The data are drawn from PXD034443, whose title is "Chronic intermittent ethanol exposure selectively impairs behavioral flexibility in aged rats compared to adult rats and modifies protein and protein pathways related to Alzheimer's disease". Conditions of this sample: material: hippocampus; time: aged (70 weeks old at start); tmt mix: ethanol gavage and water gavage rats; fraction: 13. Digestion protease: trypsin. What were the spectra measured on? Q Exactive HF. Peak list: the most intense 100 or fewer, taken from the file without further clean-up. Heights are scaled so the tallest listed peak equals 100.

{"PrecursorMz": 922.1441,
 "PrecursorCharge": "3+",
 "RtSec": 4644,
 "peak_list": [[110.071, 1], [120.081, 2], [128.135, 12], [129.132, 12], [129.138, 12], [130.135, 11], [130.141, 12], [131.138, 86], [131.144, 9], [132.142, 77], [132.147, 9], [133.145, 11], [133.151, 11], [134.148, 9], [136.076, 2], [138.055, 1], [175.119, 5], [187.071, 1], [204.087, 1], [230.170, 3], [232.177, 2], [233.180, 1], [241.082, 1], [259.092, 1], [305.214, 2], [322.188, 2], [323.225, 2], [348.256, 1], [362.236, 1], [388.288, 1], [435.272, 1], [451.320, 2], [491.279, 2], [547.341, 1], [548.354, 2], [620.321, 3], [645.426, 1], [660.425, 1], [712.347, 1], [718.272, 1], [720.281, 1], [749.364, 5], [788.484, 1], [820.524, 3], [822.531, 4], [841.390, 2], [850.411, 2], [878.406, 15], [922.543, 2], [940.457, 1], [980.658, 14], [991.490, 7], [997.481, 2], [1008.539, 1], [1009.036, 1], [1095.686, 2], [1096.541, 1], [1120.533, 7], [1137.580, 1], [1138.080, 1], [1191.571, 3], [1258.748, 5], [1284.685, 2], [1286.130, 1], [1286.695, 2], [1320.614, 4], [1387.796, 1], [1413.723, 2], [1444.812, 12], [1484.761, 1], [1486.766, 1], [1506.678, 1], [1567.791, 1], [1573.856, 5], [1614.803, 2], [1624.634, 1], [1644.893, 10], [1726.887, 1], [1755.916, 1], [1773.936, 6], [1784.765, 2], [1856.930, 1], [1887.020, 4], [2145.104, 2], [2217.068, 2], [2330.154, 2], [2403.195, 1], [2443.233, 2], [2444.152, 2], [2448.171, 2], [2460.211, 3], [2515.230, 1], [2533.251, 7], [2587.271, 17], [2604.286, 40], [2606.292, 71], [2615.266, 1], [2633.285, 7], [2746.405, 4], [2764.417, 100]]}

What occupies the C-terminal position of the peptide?
Arginine (R).

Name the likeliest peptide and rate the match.
(tmtpro)-GEEEEIEAEGEYDK(tmtpro)LLFR
Estimated probability: 99%

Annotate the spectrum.
| m/z | ion |
|---|---|
| 120.08 | imm. F |
| 128.14 | reporter |
| 129.13 | reporter |
| 129.14 | reporter |
| 130.14 | reporter |
| 130.14 | reporter |
| 131.14 | reporter |
| 131.14 | reporter |
| 132.14 | reporter |
| 132.15 | reporter |
| 133.15 | reporter |
| 133.15 | reporter |
| 134.15 | reporter |
| 136.08 | imm. Y |
| 175.12 | y(1) |
| 305.21 | tag ion |
| 322.19 | y(2) |
| 362.24 | b(1) |
| 435.27 | y(3) |
| 491.28 | b(2) |
| 548.35 | y(4) |
| 620.32 | b(3) |
| 749.36 | b(4) |
| 850.41 | a(5) |
| 878.41 | b(5) |
| 980.66 | y(5) |
| 991.49 | b(6) |
| 1008.54 | y(14)²⁺ |
| 1009.04 | y(14)²⁺+i |
| 1095.69 | y(6) |
| 1120.53 | b(7) |
| 1137.58 | y(16)²⁺ |
| 1138.08 | y(16)²⁺+i |
| 1191.57 | b(8) |
| 1258.75 | y(7) |
| 1320.61 | b(9) |
| 1387.80 | y(8) |
| 1444.81 | y(9) |
| 1506.68 | b(11) |
| 1573.86 | y(10) |
| 1644.89 | y(11) |
| 1755.92 | y(12)-H2O |
| 1773.94 | y(12) |
| 1784.77 | b(13) |
| 1887.02 | y(13) |
| 2145.10 | y(15) |
| 2217.07 | b(14) |
| 2330.15 | b(15) |
| 2403.20 | y(17) |
| 2443.23 | b(16) |
| 2764.42 | prec |

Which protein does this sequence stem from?
Microtubule-associated protein 2 (Map2, P15146), residues 1241 to 1258.

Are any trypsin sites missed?
The chain stayed uncut after K14, which makes 1.

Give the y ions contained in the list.
y1, y2, y3, y4, y5, y6, y7, y8, y9, y10, y11, y12, y13, y14, y15, y16 and y17.

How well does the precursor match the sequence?
The theoretical m/z is 922.1439, which gives an error of +0.2 ppm.